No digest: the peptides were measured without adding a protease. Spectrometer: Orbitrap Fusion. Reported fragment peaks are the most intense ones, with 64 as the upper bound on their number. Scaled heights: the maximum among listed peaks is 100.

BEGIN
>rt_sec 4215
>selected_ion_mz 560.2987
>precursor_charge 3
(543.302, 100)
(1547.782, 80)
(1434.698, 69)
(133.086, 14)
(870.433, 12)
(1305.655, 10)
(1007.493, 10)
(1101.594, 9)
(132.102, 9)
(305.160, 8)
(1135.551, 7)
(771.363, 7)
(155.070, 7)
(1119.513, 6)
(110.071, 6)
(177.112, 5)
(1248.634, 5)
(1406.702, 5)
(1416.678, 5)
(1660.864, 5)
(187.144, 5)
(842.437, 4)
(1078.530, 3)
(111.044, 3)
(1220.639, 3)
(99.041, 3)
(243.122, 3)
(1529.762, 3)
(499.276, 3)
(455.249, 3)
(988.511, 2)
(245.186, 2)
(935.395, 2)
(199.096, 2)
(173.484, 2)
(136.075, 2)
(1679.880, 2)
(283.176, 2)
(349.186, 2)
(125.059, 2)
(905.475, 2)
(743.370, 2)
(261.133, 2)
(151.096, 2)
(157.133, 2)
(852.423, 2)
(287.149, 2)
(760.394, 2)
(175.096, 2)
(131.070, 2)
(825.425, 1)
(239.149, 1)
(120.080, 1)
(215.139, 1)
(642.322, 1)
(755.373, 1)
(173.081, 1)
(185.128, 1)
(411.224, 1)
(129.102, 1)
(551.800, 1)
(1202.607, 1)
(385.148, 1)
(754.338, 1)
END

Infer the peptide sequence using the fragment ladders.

For the precursor at m/z 560.2987 in charge state 3+, the neutral mass is 1677.874 Da.

b fragments, read from the N-terminus, starting with one proton (1.007):
b? 642.322: +641.315 = an unread stretch
b? 771.363: +129.041 = E
b? 870.433: +99.070 = V
b? 1007.493: +137.060 = H
b? 1078.530: +71.037 = A
b? 1135.551: +57.021 = G
b? 1248.634: +113.083 = L/I
b? 1305.655: +57.021 = G
b? 1434.698: +129.043 = E
b? 1547.782: +113.084 = L/I
From the final b ion to the full peptide (MH+, water subtracted): 113.09 = L/I

That gives [641.315]EVHAGLGELL; these steps do not settle the rest. L = Leu or Ile.

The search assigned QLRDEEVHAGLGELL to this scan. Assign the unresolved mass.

641.315 Da is QLRDE, whose residues add up to 641.313.
The whole peptide comes to 1677.869 Da, against 1677.874 measured.

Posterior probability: 99%
Assigned peaks: 110.071 = immonium H, 132.102 = y1+, 245.186 = y2+, 642.322 = b5+, 743.370 = a6+, 754.338 = b6-NH3+, 771.363 = b6+, 842.437 = a7+, 852.423 = b7-H2O+, 870.433 = b7+, 1007.493 = b8+, 1078.530 = b9+, 1135.551 = b10+, 1220.639 = a11+, 1248.634 = b11+, 1305.655 = b12+, 1406.702 = a13+, 1416.678 = b13-H2O+, 1434.698 = b13+, 1529.762 = b14-H2O+, 1547.782 = b14+